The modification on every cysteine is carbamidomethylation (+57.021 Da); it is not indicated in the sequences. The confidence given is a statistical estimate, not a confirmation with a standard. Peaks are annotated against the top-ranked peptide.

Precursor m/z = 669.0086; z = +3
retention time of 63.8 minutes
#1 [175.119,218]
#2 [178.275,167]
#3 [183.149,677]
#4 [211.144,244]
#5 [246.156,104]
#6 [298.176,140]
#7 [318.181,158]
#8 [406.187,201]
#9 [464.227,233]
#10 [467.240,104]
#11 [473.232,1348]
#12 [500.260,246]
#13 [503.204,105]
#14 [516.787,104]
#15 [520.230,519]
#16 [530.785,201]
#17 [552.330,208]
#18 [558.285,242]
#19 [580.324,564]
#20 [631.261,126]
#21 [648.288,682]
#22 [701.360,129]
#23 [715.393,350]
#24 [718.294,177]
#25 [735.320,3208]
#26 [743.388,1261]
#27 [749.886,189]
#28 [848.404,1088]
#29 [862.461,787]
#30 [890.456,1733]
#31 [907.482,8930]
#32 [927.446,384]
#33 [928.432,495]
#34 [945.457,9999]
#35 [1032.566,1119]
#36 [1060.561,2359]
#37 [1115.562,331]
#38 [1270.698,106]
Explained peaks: 175.119 y1 +R, 246.156 y2 +A, 406.187 y3 +C, 520.230 y4 +N, 648.288 y5 +Q, 735.320 y6 +S, 848.404 y7 +L, 945.457 y8 +P, 473.232 y8++, 1115.562 y9 +K(+42.01), 558.285 y9++, 467.240 b3 +RYF, 580.324 b4 +L, 743.388 b5 +Y, 890.456 b6 +F, 1060.561 b7 +K(+42.01), 530.785 b7++, 1270.698 b9 +PL, 503.204 y4-NH3, 631.261 y5-NH3, 718.294 y6-NH3, 927.446 y8-H2O, 928.432 y8-NH3, 464.227 y8-H2O++, 552.330 a4, 715.393 a5, 862.461 a6, 1032.566 a7, 183.149 int. PL-CO, 211.144 int. PL, 298.176 int. PLS, 318.181 int. FK(+42.01)
Putative IDs:
1. RYFLYFK(+42.01)PLSQNCAR [90%]
Matched intensity: 75%; Cleavages seen: 12 of 14; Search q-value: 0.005; Organism: Saccharomyces cerevisiae; Measured neutral mass: 2004.004 Da

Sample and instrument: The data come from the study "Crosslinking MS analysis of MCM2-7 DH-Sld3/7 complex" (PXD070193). The sample material stems from Saccharomyces cerevisiae. Recorded for this sample: run type: fraction series; material: purified MCM2-7 double hexamer-Sld3/Sld7 protein complex; treatment: BS3 crosslinking; dose: 5 mM BS3; extract: tryptic peptides, size exclusion enriched crosslinked peptides; fraction: SEC fraction 10. Protein cleavage by trypsin. MS instrument: Orbitrap Fusion Lumos.